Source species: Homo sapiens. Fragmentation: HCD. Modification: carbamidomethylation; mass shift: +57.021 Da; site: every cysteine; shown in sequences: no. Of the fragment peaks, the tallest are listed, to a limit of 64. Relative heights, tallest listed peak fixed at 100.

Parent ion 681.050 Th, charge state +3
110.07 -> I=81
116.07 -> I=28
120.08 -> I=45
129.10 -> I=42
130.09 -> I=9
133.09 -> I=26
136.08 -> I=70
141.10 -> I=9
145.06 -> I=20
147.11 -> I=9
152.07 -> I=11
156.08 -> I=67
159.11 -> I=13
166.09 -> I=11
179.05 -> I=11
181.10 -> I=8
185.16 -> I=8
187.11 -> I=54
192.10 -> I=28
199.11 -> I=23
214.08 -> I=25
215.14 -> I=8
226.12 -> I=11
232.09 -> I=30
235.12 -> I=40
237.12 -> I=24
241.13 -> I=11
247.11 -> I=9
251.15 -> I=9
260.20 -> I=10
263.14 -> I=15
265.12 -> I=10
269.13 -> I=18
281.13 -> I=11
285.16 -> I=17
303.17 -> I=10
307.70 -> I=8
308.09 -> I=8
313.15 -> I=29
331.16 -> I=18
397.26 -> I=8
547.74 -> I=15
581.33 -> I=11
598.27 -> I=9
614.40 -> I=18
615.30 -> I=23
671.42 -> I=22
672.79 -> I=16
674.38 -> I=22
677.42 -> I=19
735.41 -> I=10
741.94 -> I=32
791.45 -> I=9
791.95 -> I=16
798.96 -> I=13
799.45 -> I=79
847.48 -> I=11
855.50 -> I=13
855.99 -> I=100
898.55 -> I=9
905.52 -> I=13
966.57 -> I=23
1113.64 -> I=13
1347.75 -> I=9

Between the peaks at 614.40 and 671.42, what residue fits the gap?
Here the gap is 57.02, a match for glycine (G) with its residue mass of 57.02.

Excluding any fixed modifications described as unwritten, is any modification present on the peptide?
Yes, this peptide has deamidation on Q7.

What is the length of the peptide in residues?
19 residues long.

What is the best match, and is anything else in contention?
SGSVIDQ[+0.9840]SRVLNLGPITRK (secure)

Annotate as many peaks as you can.
y1 at 147.11, y5 at 614.40, y5^2 at 307.70, y6 at 671.42, y8 at 898.55, y12^2 at 677.42, y13^2 at 741.94, y14^2 at 799.45, y15^2 at 855.99, y16^2 at 905.52, b2 at 145.06, b3 at 232.09, b4 at 331.16, y1-H2O at 129.10, y1-NH3 at 130.09, y15-NH3^2 at 847.48, b3-H2O at 214.08, b4-H2O at 313.15, a4 at 303.17, internal NLG at 285.16

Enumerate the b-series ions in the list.
b2, b3 and b4.

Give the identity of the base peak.
Assignment for m/z 855.99: y15^2, i.e. the last 15 residues (IDQSRVLNLGPITRK), charge 2+.

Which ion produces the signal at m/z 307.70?
m/z 307.70 represents y5^2, namely the last 5 residues (PITRK), charge 2+.

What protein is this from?
Uromodulin (UMOD, P07911), residues 589 to 607.